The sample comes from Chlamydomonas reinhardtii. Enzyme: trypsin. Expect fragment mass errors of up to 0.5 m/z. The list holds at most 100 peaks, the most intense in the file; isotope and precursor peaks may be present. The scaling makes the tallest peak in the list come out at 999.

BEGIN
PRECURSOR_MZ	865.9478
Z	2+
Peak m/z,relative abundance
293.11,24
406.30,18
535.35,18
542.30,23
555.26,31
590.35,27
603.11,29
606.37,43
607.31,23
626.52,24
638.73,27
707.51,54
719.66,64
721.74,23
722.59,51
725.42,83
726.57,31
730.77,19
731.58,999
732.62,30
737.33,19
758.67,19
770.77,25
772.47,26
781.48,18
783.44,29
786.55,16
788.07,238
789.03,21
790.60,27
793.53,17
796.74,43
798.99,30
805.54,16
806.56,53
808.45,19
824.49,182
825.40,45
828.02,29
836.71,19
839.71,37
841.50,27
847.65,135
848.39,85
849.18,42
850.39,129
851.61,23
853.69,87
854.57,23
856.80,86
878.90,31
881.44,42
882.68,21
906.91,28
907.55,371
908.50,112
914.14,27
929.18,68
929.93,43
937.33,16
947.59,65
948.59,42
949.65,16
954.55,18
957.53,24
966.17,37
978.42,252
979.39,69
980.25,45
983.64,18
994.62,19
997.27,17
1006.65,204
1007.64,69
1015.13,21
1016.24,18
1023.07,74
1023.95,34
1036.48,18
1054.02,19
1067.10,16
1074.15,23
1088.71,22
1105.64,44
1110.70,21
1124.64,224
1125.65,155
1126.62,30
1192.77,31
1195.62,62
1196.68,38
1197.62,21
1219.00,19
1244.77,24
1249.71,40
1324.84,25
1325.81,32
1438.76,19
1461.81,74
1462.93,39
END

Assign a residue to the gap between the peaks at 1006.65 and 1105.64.
The interval measures 98.99 and matches valine (V), residue mass 99.07.

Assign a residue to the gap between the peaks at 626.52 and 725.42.
The gap comes to 98.90. The residue that fits is valine (V), residue mass 99.07.

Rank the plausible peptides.
GVLPDGSVVGPC(cam)TAVFR (prob. 0.99)

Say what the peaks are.
626.52: b7 | 707.51: b8-H2O | 725.42: b8 | 726.57: b8 isotope | 731.58: y14 2+ | 788.07: y15 2+ | 806.56: b9-H2O | 824.49: b9 | 825.40: b9 isotope | 850.39: y7 | 856.80: prec-H2O 2+ | 881.44: b10 | 907.55: y8 | 908.50: y8 isotope | 978.42: b11 | 979.39: b11 isotope | 1006.65: y9 | 1007.64: y9 isotope | 1105.64: y10 | 1192.77: y11 | 1249.71: y12 | 1461.81: y14 | 1462.93: y14 isotope

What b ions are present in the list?
b7, b8, b9, b10 and b11.

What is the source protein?
Kazal-like domain-containing protein (CHLRE_14g632450v5, A0A2K3CYT0), residues 444 to 460.